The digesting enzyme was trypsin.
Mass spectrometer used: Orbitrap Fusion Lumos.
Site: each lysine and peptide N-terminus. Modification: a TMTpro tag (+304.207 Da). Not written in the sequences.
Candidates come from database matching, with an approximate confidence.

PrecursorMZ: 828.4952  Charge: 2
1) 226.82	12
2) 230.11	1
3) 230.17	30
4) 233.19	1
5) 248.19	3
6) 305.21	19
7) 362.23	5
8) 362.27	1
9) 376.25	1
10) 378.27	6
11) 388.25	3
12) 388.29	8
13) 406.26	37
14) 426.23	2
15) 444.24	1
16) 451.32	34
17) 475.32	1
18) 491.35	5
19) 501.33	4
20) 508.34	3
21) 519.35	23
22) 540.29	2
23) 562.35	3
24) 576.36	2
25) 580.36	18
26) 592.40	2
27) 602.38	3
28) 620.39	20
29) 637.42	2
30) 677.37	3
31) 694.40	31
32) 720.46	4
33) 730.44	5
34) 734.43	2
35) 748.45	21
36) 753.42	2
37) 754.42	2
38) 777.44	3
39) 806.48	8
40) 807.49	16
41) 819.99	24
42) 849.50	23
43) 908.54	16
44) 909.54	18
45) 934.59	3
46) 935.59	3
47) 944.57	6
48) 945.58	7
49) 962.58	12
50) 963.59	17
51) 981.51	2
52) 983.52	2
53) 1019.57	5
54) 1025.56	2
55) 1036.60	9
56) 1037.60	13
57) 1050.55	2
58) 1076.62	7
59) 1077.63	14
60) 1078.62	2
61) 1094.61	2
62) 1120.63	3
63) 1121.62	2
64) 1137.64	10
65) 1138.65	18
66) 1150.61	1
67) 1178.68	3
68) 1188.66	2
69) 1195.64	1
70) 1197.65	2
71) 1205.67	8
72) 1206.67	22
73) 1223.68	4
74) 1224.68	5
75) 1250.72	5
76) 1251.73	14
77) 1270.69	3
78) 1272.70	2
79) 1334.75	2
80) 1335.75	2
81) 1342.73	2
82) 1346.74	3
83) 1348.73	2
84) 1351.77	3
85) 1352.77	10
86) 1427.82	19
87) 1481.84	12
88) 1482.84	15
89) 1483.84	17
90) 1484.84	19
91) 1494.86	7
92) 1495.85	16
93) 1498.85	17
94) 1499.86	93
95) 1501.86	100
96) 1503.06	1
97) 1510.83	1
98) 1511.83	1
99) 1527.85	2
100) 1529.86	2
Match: TLTQTLNEK
Match probability: 0.99
Observed mass: 1654.976 Da
Marked peaks: y1 = 451.32 | y2 = 580.36 | y3 = 694.40 | y4 = 807.49 | y5 = 908.54 | y6 = 1036.60 | y7 = 1137.64 | y8 = 1250.72 | b1 = 406.26 | b2 = 519.35 | b3 = 620.39 | b4 = 748.45 | b5 = 849.50 | b6 = 962.58 | b7 = 1076.62 | b8 = 1205.67 | y2-H2O = 562.35 | y3-NH3 = 677.37 | y6-NH3 = 1019.57 | b2-H2O = 501.33 | b3-H2O = 602.38 | b4-H2O = 730.44 | b6-H2O = 944.57 | a1 = 378.27 | a2 = 491.35 | a3 = 592.40 | a4 = 720.46 | a6 = 934.59 | int. LTQT = 444.24 | tag ion = 305.21 | y5 13C = 909.54 | b6-H2O 13C = 945.58